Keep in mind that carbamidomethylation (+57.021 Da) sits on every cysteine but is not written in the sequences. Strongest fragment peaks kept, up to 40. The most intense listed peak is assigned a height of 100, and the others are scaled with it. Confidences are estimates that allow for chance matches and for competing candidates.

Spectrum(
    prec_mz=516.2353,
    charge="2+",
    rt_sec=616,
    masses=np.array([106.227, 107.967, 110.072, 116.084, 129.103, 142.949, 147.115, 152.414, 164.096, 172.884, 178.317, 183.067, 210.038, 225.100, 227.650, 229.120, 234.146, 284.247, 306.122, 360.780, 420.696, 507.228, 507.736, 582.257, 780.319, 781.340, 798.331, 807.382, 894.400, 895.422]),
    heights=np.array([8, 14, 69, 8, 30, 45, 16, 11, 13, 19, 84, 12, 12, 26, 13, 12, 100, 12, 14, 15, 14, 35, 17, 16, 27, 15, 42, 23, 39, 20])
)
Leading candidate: HSEVETDSK
Match confidence: very strong, 99%
Chemical formula: C41H66N12O19 | Error: -0.6 ppm | From protein: Cell growth-regulating nucleolar protein (LYAR, Q9NX58) | Protein's organism: Homo sapiens | Neutral mass: 1030.456 Da | Order not fixed by the main ion series: E3-E5, T6-D7
Peak annotations: y(2) at 234.146, H immonium at 110.072, b(7) at 798.331, y(8) at 894.400, precursor-H2O++ at 507.228, y(1)-H2O at 129.103, b(7)-H2O at 780.319, b(2) at 225.100, y(7) at 807.382, y(1) at 147.115, b(5) at 582.257, internal-EV at 229.120

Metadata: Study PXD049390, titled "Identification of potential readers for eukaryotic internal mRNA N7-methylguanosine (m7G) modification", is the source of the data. Source species: Homo sapiens. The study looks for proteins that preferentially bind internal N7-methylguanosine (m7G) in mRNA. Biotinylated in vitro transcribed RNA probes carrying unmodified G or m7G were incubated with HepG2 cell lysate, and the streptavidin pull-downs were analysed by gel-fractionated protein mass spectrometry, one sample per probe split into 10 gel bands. Conditions of this sample: strain: HepG2; material: cell lysate; extract: biotinylated RNA probe streptavidin pull-down; fraction: gel band 05. The peptides come from proteins digested with trypsin. Spectra from Orbitrap Fusion Lumos.